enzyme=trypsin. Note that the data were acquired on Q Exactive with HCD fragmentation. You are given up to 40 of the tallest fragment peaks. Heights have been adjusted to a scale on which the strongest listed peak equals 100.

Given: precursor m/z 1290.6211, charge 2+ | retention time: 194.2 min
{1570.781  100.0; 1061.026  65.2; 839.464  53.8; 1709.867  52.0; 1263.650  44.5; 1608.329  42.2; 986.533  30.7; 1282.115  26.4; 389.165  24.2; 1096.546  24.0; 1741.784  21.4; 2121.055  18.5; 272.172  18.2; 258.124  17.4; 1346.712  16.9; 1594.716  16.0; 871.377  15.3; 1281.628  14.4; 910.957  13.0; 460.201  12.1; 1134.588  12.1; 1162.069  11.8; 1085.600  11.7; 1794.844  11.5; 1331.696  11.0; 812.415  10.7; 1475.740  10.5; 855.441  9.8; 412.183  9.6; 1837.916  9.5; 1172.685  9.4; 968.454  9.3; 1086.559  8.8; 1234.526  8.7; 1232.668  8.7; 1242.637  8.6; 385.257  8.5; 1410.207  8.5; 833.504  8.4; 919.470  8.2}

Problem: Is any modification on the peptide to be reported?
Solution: No.

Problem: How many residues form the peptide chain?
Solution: Residue count: 22.

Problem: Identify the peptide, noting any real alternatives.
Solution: AWMAPADQPHENFVFPEEVLPR - near certain

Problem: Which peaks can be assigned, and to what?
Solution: b2 258.124, y2 272.172, y3 385.257, b3 389.165, internal PADQ 412.183, b4 460.201, y7 839.464, y14++ 855.441, b8 871.377, y15-NH3++ 910.957, y15++ 919.470, y8 986.533, y18++ 1061.026, y9 1085.600, y19++ 1096.546, y20++ 1162.069, y10 1232.668, b11 1234.526, p-H2O++ 1281.628, p-NH3++ 1282.115, y11 1346.712, b14 1594.716, y14 1709.867, b15 1741.784, y15 1837.916, y18 2121.055

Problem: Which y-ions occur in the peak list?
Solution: y2, y3, y7, y8, y9, y10, y11, y14, y15, y18, y19 and y20.

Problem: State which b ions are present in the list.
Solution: b2, b3, b4, b8, b11, b14 and b15.

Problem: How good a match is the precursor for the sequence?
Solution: Against the calculated m/z of 1290.6206, the error is +0.4 ppm.